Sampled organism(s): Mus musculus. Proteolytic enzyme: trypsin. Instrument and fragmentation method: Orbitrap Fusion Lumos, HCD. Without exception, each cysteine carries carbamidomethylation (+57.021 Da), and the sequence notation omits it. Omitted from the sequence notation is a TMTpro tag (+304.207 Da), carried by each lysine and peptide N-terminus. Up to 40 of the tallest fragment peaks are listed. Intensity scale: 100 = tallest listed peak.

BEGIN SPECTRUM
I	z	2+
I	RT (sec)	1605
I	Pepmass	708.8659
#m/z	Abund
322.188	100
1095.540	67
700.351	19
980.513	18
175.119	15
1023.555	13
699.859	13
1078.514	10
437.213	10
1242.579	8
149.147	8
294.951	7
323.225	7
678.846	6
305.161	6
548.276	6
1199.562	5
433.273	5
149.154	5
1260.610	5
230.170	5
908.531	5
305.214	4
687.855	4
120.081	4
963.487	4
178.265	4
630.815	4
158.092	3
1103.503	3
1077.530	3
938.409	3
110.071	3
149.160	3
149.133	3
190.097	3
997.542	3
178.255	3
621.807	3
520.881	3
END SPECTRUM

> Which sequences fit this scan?
QFREDDFR (confident, 99%)

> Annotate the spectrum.
120.081: imm. F
158.092: y1-17
175.119: y1
305.161: y2-17
305.214: tag ion
322.188: y2
433.273: b1
437.213: y3
548.276: b6(2+)
621.807: b7(2+)
699.859: precursor-18(2+)
700.351: precursor-17(2+)
963.487: b5-17
980.513: b5
1077.530: b6-18
1078.514: b6-17
1095.540: b6

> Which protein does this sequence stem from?
Serine hydroxymethyltransferase, mitochondrial (Shmt2, Q9CZN7), residues 435 to 442.

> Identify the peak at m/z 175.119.
m/z 175.119 is due to y1, that is, the last residue (R), charge 1+.